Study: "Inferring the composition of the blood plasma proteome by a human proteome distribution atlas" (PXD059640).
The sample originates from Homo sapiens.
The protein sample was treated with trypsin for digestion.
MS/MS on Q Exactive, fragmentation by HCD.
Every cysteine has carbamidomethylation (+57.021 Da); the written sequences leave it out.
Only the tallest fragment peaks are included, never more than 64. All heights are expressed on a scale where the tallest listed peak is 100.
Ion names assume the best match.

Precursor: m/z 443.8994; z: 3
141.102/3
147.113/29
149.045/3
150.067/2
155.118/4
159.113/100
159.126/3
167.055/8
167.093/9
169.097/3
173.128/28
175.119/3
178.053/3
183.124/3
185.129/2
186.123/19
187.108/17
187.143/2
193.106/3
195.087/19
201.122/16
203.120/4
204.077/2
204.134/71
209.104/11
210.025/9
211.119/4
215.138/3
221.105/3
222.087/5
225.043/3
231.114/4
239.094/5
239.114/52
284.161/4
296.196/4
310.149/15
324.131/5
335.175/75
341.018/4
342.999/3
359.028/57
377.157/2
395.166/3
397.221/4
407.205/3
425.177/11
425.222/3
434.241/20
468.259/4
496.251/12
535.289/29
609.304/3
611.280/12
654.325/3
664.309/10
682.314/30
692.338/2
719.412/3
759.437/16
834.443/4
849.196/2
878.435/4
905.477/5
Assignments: {"147.113": "y1 +K", "204.134": "y2 +G", "335.175": "y3 +M", "434.241": "y4 +V", "535.289": "y5 +T", "719.412": "y7 +AL", "834.443": "y8 +N[+0.9840]", "905.477": "y9 +A", "187.108": "b2 +SV", "496.251": "b5 +THA", "611.280": "b6 +N[+0.9840]", "682.314": "b7 +A", "186.123": "y2-18", "169.097": "b2-18", "407.205": "b4-18", "664.309": "b7-18", "878.435": "b9-18", "159.113": "a2", "468.259": "a5", "173.128": "internal VT-28", "185.129": "internal AL", "187.143": "internal LT-28", "201.122": "internal VT", "203.120": "internal VM-28", "209.104": "internal HA", "211.119": "internal TH-28", "215.138": "internal LT", "221.105": "internal TH-18", "231.114": "internal VM", "239.114": "internal TH", "310.149": "internal THA", "324.131": "internal HAN[+0.9840]", "395.166": "internal HAN[+0.9840]A", "425.177": "internal THAN[+0.9840]"}
Candidates, best first:
#1 SVTHAN[+0.9840]ALTVMGK, almost certain
Formula: C56H96N16O19S | Error: +0.4 ppm | Intensity explained: 76% | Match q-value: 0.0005 | Species: Homo sapiens | Precursor neutral mass: 1328.676 Da | Residues the ladder does not order: S1-V2, T3-H4